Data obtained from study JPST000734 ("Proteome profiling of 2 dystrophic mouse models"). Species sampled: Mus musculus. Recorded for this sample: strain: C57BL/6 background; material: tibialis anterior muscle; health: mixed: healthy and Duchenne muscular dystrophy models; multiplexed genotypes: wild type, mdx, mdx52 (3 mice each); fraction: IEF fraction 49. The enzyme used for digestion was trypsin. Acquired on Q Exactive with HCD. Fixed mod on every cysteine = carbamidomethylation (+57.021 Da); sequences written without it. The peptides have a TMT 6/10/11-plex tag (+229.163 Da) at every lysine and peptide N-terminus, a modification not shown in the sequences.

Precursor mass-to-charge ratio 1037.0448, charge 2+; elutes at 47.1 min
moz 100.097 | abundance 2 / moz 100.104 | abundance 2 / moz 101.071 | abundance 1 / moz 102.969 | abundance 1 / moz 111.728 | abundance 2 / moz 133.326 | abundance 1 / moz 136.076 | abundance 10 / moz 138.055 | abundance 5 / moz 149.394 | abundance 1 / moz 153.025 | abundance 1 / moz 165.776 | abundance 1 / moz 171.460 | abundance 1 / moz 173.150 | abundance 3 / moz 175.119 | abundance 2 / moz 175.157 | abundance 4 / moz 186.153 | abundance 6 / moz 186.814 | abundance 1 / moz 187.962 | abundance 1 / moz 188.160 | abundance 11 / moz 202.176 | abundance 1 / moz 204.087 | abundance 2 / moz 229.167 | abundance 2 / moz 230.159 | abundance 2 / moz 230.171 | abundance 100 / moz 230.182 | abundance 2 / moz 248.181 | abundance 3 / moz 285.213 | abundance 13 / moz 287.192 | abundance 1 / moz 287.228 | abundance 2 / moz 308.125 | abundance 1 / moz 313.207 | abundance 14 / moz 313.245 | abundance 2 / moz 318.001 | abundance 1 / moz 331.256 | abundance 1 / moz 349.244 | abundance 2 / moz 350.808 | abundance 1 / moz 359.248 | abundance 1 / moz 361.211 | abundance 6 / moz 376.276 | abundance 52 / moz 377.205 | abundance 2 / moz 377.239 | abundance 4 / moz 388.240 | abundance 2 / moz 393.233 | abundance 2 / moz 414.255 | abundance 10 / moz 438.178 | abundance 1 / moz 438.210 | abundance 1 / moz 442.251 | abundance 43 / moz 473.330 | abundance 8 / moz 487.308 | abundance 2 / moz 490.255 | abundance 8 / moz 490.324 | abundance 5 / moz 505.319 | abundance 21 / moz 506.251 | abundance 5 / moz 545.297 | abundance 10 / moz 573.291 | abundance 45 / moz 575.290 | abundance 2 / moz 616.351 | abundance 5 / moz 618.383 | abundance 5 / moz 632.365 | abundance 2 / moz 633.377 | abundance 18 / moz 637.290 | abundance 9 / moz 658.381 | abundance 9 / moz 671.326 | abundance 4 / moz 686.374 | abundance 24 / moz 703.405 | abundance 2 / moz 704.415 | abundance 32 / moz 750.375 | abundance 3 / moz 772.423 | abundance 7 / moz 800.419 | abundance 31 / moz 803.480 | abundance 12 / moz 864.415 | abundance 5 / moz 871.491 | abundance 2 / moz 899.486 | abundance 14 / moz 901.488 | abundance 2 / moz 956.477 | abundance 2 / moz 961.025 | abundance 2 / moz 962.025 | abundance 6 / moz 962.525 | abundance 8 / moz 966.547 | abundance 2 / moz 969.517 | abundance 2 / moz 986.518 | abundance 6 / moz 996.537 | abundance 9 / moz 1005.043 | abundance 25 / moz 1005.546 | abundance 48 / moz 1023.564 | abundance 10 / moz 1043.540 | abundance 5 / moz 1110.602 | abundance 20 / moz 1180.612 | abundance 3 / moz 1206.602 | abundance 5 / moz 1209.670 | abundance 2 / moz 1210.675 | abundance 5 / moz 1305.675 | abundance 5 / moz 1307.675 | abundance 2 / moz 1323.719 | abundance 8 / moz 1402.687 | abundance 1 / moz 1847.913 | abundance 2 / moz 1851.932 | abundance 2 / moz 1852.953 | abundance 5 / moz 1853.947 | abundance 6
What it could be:
  MEM(ox)INVSGYVAQEK | 70%
  M(ox)EMINVSGYVAQEK | 30%
The fragments leave the site open.
Protein's organism: Mus musculus
Measured neutral mass: 2072.075 Da
Interpreted peaks, taking the likeliest candidate:
101.071  Imm-Q
136.076  Imm-Y
230.171  tag ion
308.125  int SGY
359.248  y1-NH3
361.211  b1
376.276  y1
487.308  y2-H2O
490.255  b2
505.319  y2
573.291  b3-CH4SO
616.351  y3-NH3
633.377  y3
637.290  b3
686.374  b4-CH4SO
704.415  y4
750.375  b4
800.419  b5-CH4SO
803.480  y5
864.415  b5
899.486  b6-CH4SO
966.547  y6
986.518  b7-CH4SO
1005.043  parent-CH4SO^2
1005.546  parent-CH4SO^2 13C
1023.564  y7
1043.540  b8-CH4SO
1110.602  y8
1206.602  b9-CH4SO
1209.670  y9
1305.675  b10-CH4SO
1323.719  y10